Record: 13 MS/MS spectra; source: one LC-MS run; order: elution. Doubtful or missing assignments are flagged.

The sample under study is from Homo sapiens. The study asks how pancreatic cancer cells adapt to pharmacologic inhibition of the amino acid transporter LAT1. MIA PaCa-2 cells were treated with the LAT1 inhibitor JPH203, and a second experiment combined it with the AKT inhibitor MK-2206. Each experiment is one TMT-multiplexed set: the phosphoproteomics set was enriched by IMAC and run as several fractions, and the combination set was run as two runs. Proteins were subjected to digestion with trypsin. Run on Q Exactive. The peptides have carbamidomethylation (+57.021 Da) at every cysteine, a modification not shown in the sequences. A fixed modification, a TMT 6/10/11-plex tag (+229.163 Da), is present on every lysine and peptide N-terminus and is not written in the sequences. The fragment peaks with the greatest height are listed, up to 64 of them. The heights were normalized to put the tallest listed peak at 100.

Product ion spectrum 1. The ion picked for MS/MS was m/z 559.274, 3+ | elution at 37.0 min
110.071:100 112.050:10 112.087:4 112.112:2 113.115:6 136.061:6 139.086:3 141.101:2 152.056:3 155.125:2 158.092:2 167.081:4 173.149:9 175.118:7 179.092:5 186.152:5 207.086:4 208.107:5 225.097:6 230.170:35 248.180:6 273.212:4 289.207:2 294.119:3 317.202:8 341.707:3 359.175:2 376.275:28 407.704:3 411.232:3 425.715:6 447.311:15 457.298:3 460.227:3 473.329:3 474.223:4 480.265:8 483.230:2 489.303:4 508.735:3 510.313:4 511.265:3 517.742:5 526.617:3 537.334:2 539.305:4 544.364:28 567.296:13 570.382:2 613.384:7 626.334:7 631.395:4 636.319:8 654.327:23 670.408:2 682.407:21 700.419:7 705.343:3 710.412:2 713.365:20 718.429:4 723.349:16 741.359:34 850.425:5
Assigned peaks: imm. H (110.07) | int(SH-H2O) (207.09) | int(SH) (225.10) | cleaved tag (230.17) | a1 (289.21) | b1 (317.20) | y1 (376.28) | y2 (447.31) | b7-H3PO4++ (474.22) | b2 (480.27) | b8-H3PO4++ (517.74) | prec-H3PO4+++ (526.62) | a3 (539.31) | y3 (544.36) | b3 (567.30) | y4-H2O (613.38) | a4 (626.33) | y4 (631.40) | b4-H2O (636.32) | b4 (654.33) | y5-H3PO4 (700.42) | a5 (713.37) | b5-H2O (723.35) | b5 (741.36)
Candidate: SYSSSHS(+79.97)SPAK (55%); alternatively SYSSSHSS(+79.97)PAK (25%); alternatively SYSSS(+79.97)HSSPAK (15%)
Source protein: Inactive tyrosine-protein kinase PEAK1 (PEAK1, Q9H792)
Protein positions: 723-733

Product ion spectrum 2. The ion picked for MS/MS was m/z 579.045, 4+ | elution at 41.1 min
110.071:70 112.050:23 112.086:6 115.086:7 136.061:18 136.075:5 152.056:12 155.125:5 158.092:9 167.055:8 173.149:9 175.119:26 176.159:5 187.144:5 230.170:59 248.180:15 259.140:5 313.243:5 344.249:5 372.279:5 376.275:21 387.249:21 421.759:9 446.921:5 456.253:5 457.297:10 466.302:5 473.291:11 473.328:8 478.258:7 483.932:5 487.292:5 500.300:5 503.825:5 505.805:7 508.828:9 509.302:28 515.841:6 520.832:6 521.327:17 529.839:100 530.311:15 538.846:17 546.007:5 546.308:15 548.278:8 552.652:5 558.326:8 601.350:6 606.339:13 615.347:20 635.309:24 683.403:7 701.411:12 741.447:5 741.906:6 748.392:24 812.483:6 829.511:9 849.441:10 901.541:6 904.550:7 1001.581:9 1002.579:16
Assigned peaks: imm. H (110.07) | imm. R-NH3 (112.09) | y1-NH3 (158.09) | y1 (175.12) | cleaved tag (230.17) | y2-NH3 (259.14) | b3++ (387.25) | b4-H3PO4++ (421.76) | y5 (548.28) | b7-H3PO4++ (558.33) | b8-H3PO4++ (615.35) | y6 (635.31) | y7 (748.39) | y8 (849.44)
Candidate: KADS(+79.97)VSSNHTLSSNATR (80%); alternatively KADSVS(+79.97)SNHTLSSNATR (10%); alternatively KADSVSS(+79.97)NHTLSSNATR (5%)
Source protein: Neurotensin receptor type 1 (NTSR1, P30989)
Protein positions: 398-414

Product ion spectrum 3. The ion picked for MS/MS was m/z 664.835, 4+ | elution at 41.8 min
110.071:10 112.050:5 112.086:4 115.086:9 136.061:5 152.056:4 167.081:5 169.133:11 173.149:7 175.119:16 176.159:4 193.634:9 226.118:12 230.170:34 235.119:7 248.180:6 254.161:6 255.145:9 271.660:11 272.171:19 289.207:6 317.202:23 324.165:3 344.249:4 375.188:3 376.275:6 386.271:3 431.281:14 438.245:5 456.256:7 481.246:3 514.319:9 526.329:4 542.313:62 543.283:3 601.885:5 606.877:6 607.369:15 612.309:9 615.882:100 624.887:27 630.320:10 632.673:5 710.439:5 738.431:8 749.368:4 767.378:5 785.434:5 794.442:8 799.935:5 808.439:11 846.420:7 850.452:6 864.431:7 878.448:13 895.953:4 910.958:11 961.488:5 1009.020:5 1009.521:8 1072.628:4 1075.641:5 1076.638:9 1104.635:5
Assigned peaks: imm. H (110.07) | imm. R-NH3 (112.09) | y1 (175.12) | cleaved tag (230.17) | y2-H2O (254.16) | y2-NH3 (255.15) | y2 (272.17) | a1 (289.21) | b1 (317.20) | y7-H2O++ (375.19) | y4-H2O (438.25) | y4 (456.26) | y9++ (481.25) | a3 (514.32) | b3 (542.31) | y5 (543.28) | y6-H2O (612.31) | y6 (630.32) | a5 (710.44) | b5 (738.43) | y7-H2O (749.37) | y7 (767.38) | y8-H2O (846.42) | y8 (864.43) | y17-H3PO4++ (910.96) | y9 (961.49) | y19-H3PO4++ (1009.02) | y19-H3PO4++ isotope (1009.52)
Candidate: SPQPVPS(+79.97)PRPQSQPPHSSPSPR (70%); alternatively SPQPVPSPRPQS(+79.97)QPPHSSPSPR (30%)
Source protein: Histone acetyltransferase p300 (EP300, Q09472)
Protein positions: 2309-2330

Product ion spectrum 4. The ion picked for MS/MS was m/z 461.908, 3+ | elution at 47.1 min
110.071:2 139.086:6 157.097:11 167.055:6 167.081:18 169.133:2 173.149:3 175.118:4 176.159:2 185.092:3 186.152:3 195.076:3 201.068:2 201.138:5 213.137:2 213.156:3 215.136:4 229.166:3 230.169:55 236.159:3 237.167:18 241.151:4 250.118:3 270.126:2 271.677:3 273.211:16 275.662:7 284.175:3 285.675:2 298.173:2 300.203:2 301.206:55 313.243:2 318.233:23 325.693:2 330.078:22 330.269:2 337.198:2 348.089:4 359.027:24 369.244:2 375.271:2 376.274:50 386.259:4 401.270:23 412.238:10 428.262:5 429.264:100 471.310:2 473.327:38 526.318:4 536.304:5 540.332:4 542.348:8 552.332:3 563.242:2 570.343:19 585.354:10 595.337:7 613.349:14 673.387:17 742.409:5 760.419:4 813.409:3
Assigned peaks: int(PS-CO) (157.10) | int(PS-H2O) (167.08) | int(PS) (185.09) | cleaved tag (230.17) | y2++ (237.17) | y3-H3PO4++ (271.68) | a1 (273.21) | b1 (301.21) | y4-H3PO4++ (337.20) | y1 (376.27) | a2 (401.27) | b2-NH3 (412.24) | b2 (429.26) | y2 (473.33) | b3 (526.32) | y3-H3PO4 (542.35) | a4 (585.35) | b4-H2O (595.34) | b4 (613.35) | y4-H3PO4 (673.39) | y5-H3PO4 (760.42) | b6-H3PO4 (813.41)
Candidate: AQPSMS(+79.97)PK (99%)
Matched intensity: 69%
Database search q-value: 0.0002
Source protein: Cytoplasmic 60S subunit biogenesis factor ZNF622 (ZNF622, Q969S3)
Protein positions: 138-145

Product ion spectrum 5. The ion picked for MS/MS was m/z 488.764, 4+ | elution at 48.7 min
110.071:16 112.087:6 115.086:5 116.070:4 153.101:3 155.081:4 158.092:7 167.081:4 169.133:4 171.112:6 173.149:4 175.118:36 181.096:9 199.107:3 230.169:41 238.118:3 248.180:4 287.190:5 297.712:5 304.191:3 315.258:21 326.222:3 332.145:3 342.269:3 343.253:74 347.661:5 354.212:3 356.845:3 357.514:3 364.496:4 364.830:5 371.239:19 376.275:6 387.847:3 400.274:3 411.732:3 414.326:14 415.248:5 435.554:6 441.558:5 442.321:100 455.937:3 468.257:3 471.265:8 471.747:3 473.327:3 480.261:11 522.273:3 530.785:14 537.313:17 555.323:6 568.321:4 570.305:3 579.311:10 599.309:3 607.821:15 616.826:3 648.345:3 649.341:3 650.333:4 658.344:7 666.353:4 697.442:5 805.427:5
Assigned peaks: imm. H (110.07) | imm. R-NH3 (112.09) | int(GP) (155.08) | y1-NH3 (158.09) | int(PT-CO) (171.11) | y1 (175.12) | int(PT-H2O) (181.10) | int(PT) (199.11) | cleaved tag (230.17) | a1 (315.26) | b1 (343.25) | y3-NH3 (354.21) | y3 (371.24) | y7-H3PO4++ (411.73) | a2 (414.33) | b2 (442.32) | y8-H3PO4++ (480.26) | y9-H3PO4++ (530.79) | y5-H3PO4 (537.31) | y10-H3PO4++ (579.31) | y11-H3PO4++ (607.82) | y12-H3PO4++ (658.34) | y6-H3PO4 (666.35) | b5 (697.44)
Candidate: LVPTGPTHREPS(+79.97)PVR (98%)
Matched intensity: 74%
Source protein: Palmitoyltransferase ZDHHC5 (ZDHHC5, Q9C0B5)
Protein positions: 518-532

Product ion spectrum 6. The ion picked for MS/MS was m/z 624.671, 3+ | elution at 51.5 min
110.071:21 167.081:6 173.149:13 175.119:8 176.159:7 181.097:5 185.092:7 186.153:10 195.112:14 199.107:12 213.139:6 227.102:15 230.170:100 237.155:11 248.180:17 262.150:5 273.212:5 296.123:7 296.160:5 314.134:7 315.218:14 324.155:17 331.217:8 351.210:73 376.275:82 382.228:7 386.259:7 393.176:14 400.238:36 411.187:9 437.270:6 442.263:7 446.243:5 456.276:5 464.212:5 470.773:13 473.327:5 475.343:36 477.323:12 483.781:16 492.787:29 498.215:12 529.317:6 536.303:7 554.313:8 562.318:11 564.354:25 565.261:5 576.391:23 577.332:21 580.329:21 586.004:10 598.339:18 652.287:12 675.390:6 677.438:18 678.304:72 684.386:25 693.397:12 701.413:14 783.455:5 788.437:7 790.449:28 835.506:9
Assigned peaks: cleaved tag (230.17) | b2++ (237.16) | int(PES-H2O) (296.12) | int(PES) (314.13) | b4++ (351.21) | y1 (376.28) | b6-H3PO4++ (442.26) | b2-NH3 (456.28) | y2 (477.32) | b7-H3PO4++ (492.79) | y3 (564.35) | y4-H2O (675.39) | b4-NH3 (684.39) | y4 (693.40) | b4 (701.41) | b5-NH3 (783.46) | y5 (790.45)
Candidate: SRLDVT(+79.97)TPESTK (75%); alternatively SRLDVTT(+79.97)PESTK (25%)

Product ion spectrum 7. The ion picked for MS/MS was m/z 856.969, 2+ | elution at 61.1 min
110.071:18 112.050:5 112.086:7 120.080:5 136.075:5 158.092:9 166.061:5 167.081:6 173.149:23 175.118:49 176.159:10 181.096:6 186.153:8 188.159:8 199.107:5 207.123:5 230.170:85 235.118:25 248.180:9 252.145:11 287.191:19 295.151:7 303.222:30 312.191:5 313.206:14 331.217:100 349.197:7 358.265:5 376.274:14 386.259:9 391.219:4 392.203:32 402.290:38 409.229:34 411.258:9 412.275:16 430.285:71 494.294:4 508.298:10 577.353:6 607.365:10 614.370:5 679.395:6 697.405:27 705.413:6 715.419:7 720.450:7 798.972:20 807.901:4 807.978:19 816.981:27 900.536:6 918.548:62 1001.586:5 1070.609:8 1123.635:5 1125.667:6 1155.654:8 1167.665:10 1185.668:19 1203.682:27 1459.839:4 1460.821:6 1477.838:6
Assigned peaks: imm. H (110.07) | imm. R-NH3 (112.09) | y1-NH3 (158.09) | y1 (175.12) | int(PT-H2O) (181.10) | int(PT) (199.11) | int(PH-CO) (207.12) | cleaved tag (230.17) | int(PH) (235.12) | y2-NH3 (295.15) | a1 (303.22) | int(PTL) (312.19) | b1 (331.22) | y3-H2O (391.22) | y3-NH3 (392.20) | a2 (402.29) | y3 (409.23) | int(PTLV) (411.26) | b2-H2O (412.28) | b2 (430.29) | y4 (508.30) | y5 (607.37) | b4 (614.37) | b5-H3PO4 (697.41) | y6 (720.45) | prec-H3PO4++ (807.98) | y8-H2O (900.54) | y8 (918.55) | y9-H3PO4 (1001.59) | y11-H3PO4 (1185.67)
Candidate: TVPST(+79.97)PTLVVPHR (95%)
Matched intensity: 69%
Source protein: Nucleoprotein TPR (TPR, P12270)
Protein positions: 2133-2145

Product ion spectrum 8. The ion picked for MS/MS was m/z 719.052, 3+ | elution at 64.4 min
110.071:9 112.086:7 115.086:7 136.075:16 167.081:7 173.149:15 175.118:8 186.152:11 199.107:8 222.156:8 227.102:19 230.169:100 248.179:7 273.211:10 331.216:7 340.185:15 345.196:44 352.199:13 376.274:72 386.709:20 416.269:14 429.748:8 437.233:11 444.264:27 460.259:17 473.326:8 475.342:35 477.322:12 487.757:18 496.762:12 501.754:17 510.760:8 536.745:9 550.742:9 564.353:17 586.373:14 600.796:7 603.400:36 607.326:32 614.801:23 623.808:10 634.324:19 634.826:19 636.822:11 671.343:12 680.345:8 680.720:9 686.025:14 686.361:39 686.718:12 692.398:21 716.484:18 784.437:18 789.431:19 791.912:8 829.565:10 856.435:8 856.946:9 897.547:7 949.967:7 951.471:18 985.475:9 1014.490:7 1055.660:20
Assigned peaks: imm. R-NH3 (112.09) | cleaved tag (230.17) | b1 (331.22) | int(PEL) (340.19) | b4++ (352.20) | y1 (376.27) | b5-H3PO4++ (386.71) | b6-H3PO4++ (437.23) | b2 (460.26) | y2 (475.34) | b7-H3PO4++ (501.75) | b7++ (550.74) | y3-NH3 (586.37) | y3 (603.40) | b9-H3PO4++ (614.80) | b10-H3PO4++ (671.34) | b4-NH3 (686.36) | y4 (716.48) | b12-H3PO4++ (791.91) | y5 (829.57) | y7 (1055.66)
Candidate: TESRS(+79.97)TEPELIQVK (90%); alternatively TESRST(+79.97)EPELIQVK (5%)
Matched intensity: 47%
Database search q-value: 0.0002
Source protein: Neutral amino acid transporter B(0) (SLC1A5, Q15758)
Protein positions: 489-502

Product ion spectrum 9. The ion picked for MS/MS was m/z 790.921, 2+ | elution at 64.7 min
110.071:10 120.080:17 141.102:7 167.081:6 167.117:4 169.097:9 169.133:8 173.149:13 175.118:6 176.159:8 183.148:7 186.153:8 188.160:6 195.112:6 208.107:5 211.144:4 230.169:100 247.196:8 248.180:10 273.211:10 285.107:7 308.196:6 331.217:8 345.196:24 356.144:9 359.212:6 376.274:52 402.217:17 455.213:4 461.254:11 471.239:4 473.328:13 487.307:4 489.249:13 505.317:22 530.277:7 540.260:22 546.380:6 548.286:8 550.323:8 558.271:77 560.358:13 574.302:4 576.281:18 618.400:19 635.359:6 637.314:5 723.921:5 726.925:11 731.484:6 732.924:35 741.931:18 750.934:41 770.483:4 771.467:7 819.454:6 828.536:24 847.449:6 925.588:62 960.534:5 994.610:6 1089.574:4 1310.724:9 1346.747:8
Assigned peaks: cleaved tag (230.17) | int(PPL) (308.20) | b1 (345.20) | y1 (376.27) | b2 (402.22) | a3 (461.25) | b3-H2O (471.24) | y2-H2O (487.31) | b3 (489.25) | y2 (505.32) | int(PPLLE) (550.32) | b4-H3PO4 (558.27) | y3 (618.40) | y4 (731.48) | prec-H3PO4++ (741.93) | y5 (828.54) | y6 (925.59) | y7-H3PO4 (994.61)
Candidate: DGSS(+79.97)PPLLEK (99%)
Matched intensity: 52%
Source protein: BCL-6 corepressor (BCOR, Q6W2J9)
Protein positions: 420-429

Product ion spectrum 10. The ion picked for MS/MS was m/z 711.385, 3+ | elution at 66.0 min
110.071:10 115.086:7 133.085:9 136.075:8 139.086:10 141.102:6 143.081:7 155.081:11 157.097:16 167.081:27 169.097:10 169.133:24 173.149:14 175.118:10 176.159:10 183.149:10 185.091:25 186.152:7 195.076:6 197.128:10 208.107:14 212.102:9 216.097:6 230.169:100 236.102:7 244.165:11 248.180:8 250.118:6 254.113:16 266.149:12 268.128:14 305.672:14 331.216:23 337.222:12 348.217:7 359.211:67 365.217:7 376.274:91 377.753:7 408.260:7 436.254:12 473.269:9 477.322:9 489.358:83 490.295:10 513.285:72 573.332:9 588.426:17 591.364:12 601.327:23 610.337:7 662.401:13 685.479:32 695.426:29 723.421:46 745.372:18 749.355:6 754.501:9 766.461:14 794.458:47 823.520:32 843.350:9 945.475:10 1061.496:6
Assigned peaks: int(AP-CO) (141.10) | int(PG) (155.08) | int(PS-CO) (157.10) | int(PS-H2O) (167.08) | int(AP) (169.10) | int(PV-CO) (169.13) | int(PS) (185.09) | int(PV) (197.13) | int(TN) (216.10) | cleaved tag (230.17) | a1 (331.22) | b1 (359.21) | int(PGPI) (365.22) | y1 (376.27) | y5-H3PO4++ (377.75) | int(PGPIA) (436.25) | y2 (489.36) | b3 (513.29) | y3 (588.43) | b4 (610.34) | y4 (685.48) | a5 (695.43) | b5 (723.42) | y5-H3PO4 (754.50) | a6 (766.46) | b6 (794.46)
Candidate: EPGPIAPSTNSS(+79.97)PVLK (90%)
Matched intensity: 66%
Source protein: Separin (ESPL1, Q14674)
Protein positions: 1115-1130

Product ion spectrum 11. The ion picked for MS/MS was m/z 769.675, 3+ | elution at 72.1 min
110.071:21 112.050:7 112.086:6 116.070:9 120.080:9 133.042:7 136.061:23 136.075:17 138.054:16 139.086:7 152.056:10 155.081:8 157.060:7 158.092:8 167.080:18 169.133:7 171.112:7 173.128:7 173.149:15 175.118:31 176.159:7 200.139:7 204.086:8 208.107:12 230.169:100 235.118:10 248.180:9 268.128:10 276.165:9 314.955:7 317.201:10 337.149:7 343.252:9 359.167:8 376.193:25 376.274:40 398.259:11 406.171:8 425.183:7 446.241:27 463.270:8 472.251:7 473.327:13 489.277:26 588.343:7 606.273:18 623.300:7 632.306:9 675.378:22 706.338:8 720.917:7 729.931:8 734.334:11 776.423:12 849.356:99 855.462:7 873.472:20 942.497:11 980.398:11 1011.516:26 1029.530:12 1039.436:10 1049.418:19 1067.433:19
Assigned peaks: imm. R-NH3 (112.09) | imm. C(cam) (133.04) | y1-NH3 (158.09) | int(LG) (171.11) | y1 (175.12) | cleaved tag (230.17) | b1 (317.20) | y4-NH3 (359.17) | y4 (376.19) | b2 (446.24) | y5-NH3 (472.25) | y5 (489.28) | y6 (588.34) | b3 (606.27) | y7 (675.38) | a4 (706.34) | b4 (734.33) | y8 (776.42) | b5 (849.36) | y9-H2O (855.46) | y9 (873.47) | y10-H3PO4 (942.50) | b6 (980.40) | y11-H3PO4 (1029.53) | a7 (1039.44) | b7-H2O (1049.42) | b7 (1067.43)
Candidate: SECQDMSLSS(+79.97)PTSVLGGSR (95%)
Matched intensity: 57%
Source protein: Pericentrin (PCNT, O95613)
Protein positions: 2183-2201

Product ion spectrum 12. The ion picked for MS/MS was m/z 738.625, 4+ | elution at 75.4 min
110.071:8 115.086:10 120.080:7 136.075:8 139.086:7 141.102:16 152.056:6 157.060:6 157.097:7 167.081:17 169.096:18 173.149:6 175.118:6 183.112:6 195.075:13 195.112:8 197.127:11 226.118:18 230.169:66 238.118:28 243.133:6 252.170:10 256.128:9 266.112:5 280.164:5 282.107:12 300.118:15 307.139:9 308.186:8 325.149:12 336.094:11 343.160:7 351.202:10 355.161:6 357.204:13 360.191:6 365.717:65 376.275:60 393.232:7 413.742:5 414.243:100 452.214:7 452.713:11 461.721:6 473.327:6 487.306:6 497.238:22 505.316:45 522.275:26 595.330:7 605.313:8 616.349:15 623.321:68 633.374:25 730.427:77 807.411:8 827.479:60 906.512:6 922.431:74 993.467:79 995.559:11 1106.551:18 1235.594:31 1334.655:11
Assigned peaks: imm. Y (136.08) | int(PA-CO) (141.10) | int(PA) (169.10) | int(PP) (195.11) | int(PQ) (226.12) | cleaved tag (230.17) | int(PAS-H2O) (238.12) | int(IE) (243.13) | int(PAS) (256.13) | int(PSD-H2O) (282.11) | int(PSD) (300.12) | y3-H2O++ (308.19) | int(S(+79.97)PA) (336.09) | int(PASS) (343.16) | int(PQE) (355.16) | y4-NH3++ (357.20) | y4++ (365.72) | y1 (376.28) | b1 (393.23) | y5++ (414.24) | int(PPQE) (452.21) | y2-H2O (487.31) | y2 (505.32) | b2 (522.28) | a3 (595.33) | b3-H2O (605.31) | y3-NH3 (616.35) | b3 (623.32) | y3 (633.37) | y4 (730.43) | b5 (807.41) | y5 (827.48) | b6 (922.43) | b7 (993.47) | y7 (995.56) | b8 (1106.55) | b9 (1235.59) | b10 (1334.66)
Candidate: YETPSDAIEVIS(+79.97)PASSPAPPQEK (50%); alternatively YETPSDAIEVISPASS(+79.97)PAPPQEK (35%); alternatively YETPSDAIEVISPAS(+79.97)SPAPPQEK (10%)
Source protein: Nuclear receptor corepressor 1 (NCOR1, O75376)
Protein positions: 1966-1988

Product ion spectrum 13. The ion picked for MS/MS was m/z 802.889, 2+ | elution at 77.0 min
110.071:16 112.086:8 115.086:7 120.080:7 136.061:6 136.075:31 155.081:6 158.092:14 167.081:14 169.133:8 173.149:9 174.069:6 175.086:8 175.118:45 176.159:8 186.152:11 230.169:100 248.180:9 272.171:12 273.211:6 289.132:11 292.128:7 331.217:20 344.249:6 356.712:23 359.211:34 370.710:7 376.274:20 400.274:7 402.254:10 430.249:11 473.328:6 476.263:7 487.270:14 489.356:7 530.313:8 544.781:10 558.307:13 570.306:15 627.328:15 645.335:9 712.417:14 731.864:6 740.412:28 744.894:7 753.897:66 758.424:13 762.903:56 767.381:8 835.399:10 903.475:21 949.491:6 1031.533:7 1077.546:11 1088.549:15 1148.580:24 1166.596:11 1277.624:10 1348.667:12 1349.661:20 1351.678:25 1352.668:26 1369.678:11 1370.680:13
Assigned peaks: imm. R-NH3 (112.09) | imm. Y (136.08) | y1-NH3 (158.09) | y1 (175.12) | cleaved tag (230.17) | y2-NH3 (289.13) | int(YQ) (292.13) | a1 (331.22) | b1 (359.21) | a2 (402.25) | b2 (430.25) | y4 (476.26) | b3 (487.27) | a4 (530.31) | b4 (558.31) | b5-H3PO4 (627.33) | b6-H3PO4 (740.41) | prec-H3PO4++ (753.90) | y6 (767.38) | b7-H3PO4 (903.48) | y8-H3PO4 (949.49) | b8-H3PO4 (1031.53) | y10-H3PO4 (1077.55) | b9-H3PO4 (1088.55) | y11-H3PO4 (1148.58)
Candidate: EAGAS(+79.97)LYQGLMR (99%)
Matched intensity: 53%
Source protein: Piezo-type mechanosensitive ion channel component 1 (PIEZO1, Q92508)
Protein positions: 1632-1643